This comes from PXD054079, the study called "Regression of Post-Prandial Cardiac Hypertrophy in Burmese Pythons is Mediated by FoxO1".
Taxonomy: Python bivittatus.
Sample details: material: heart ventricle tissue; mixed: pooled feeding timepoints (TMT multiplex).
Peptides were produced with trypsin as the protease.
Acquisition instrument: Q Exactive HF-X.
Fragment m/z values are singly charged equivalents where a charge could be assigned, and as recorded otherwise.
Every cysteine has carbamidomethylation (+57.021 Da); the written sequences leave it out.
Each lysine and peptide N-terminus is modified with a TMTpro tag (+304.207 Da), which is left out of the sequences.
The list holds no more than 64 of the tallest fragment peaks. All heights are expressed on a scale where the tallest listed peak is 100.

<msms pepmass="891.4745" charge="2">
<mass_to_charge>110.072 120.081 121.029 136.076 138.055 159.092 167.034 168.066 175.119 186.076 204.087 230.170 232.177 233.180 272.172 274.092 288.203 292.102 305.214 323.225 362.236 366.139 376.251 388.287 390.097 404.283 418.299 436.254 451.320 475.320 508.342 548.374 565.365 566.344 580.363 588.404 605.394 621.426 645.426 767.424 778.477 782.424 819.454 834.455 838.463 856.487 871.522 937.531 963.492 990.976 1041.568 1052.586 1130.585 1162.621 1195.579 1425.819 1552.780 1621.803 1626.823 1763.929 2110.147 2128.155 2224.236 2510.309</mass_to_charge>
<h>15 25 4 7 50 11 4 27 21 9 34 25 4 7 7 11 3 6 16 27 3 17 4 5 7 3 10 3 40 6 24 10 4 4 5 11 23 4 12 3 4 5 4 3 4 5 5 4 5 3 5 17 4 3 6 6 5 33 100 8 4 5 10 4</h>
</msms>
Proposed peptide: GEETLETMWLLR
How sure: 90%
Elemental formula: C73[13C]7H129N17[15N]2O24S | Mass error: -0.5 ppm | Share of listed intensity explained: 10% | Source protein: Avidin-like (LOC103060358, A0A9F2RE52) | Protein positions: 94-105 | Observed mass: 1780.934 Da
Peak annotations: 175.12 (y1) | 305.21 (whole tag) | 159.09 (immonium W) | 1195.58 (b8) | 963.49 (b6) | 819.45 (y6) | 1162.62 (y9) | 288.20 (y2) | 834.46 (b5) | 362.24 (b1)